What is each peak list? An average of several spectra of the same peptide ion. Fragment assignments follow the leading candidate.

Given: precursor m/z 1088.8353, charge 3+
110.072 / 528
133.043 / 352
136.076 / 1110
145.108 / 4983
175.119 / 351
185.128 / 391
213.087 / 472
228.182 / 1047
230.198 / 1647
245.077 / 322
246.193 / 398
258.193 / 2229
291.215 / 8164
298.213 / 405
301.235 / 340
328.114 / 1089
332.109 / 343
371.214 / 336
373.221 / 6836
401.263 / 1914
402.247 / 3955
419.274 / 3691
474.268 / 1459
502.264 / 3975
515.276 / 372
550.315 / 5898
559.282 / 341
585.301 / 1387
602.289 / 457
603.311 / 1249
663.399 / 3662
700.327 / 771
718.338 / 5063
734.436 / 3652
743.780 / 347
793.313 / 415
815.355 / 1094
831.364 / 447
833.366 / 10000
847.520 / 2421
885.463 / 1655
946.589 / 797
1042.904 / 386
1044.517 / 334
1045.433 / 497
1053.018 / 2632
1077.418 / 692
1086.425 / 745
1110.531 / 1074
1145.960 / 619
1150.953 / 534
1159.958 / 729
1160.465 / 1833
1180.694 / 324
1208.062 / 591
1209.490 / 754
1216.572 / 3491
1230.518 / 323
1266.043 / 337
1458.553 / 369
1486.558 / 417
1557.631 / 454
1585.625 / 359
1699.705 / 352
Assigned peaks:
* 291.22 = y1+ +K(itraq4)
* 419.27 = y2+ +Q
* 550.32 = y3+ +M
* 663.40 = y4+ +L
* 734.44 = y5+ +A
* 847.52 = y6+ +L
* 946.59 = y7+ +V
* 1180.69 = y9+ +SF
* 885.46 = y14++
* 1053.02 = y17++ +YGD
* 1110.53 = y18++ +D
* 1216.57 = y20++ +PD
* 258.19 = b1+ +(itraq4)-L
* 373.22 = b2+ +D
* 502.26 = b3+ +E
* 603.31 = b4+ +T
* 718.34 = b5+ +D
* 833.37 = b6+ +D
* 1160.47 = b9+ +PDD
* 1042.90 = b17++
* 1086.43 = b18++ +S
* 1159.96 = b19++ +F
* 1209.49 = b20++ +V
* 1266.04 = b21++ +L
* 401.26 = y2-H2O+
* 402.25 = y2-NH3+
* 1208.06 = y20-NH3++
* 585.30 = b4-H2O+
* 700.33 = b5-H2O+
* 815.36 = b6-H2O+
* 1077.42 = b18-H2O++
* 1150.95 = b19-H2O++
* 230.20 = a1+
* 474.27 = a3+
* 185.13 = int LA
* 213.09 = int DP
* 245.08 = int DE
* 298.21 = int LAL
* 328.11 = int DDP
* 332.11 = int TDD
* 133.04 = immonium C(cam)
* 136.08 = immonium Y
* 145.11 = tag ion
Possible sequences:
#1 (itraq4)-LDETDDPDDYGDRESGC(cam)SFVLALMQK(itraq4) (0.99)
Modified residues: an iTRAQ 4-plex tag on the N-terminus, carbamidomethylation on C17 and an iTRAQ 4-plex tag on K26
Theoretical neutral mass: 3263.4842 Da
Share of listed intensity explained: 91%
Stretches of unproven order: P7-D8, Y10-D12, R13-C17

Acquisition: Source species: Plasmodium falciparum. Peptide fragmentation: HCD.